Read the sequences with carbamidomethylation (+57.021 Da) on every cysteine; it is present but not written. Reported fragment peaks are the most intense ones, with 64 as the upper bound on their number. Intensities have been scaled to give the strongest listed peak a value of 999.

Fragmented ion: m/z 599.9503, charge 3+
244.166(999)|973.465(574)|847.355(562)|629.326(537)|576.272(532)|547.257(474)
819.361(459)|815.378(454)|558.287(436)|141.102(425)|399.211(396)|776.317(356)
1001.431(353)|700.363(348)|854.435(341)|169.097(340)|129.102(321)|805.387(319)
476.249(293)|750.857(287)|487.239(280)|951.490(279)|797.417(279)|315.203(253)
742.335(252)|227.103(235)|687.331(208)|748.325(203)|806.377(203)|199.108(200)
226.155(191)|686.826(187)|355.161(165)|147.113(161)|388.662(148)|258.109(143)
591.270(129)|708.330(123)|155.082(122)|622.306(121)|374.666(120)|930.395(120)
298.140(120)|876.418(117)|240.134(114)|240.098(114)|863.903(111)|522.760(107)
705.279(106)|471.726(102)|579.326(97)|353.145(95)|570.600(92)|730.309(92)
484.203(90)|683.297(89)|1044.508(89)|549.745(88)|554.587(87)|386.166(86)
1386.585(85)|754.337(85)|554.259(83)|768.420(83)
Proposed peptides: unknown

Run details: Sample: Homo sapiens. Digestion was done with trypsin. Instrument: Q Exactive (fragmentation by HCD).